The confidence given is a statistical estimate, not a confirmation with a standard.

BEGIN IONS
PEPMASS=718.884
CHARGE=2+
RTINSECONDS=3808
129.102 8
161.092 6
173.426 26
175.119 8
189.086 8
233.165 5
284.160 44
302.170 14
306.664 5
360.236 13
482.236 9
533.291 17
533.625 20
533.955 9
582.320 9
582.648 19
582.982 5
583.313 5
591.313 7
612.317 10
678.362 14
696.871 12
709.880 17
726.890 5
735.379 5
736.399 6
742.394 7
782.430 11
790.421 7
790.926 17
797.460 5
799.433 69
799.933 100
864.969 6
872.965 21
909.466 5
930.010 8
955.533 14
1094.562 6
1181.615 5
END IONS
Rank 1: (fo)-RAPEGTGVIAGGPAR
Match confidence: long shot, 35%
Also possible: another sequence or form (likely, 65%)
Neutral mass: 1435.753 Da
Identified fragments: parent-H2O 2+ (709.880), y11 (955.533), y13-H2O 2+ (582.320), b4 (482.236), y1 (175.119), y13 2+ (591.313), b12 (1094.562), y9 (797.460), b9 (909.466), y13 (1181.615)

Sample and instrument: Experimental condition: material: cell lysate; treatment: vehicle (DMSO); time: 4 h. The sample was digested using trypsin. The peptides were measured on Orbitrap Fusion.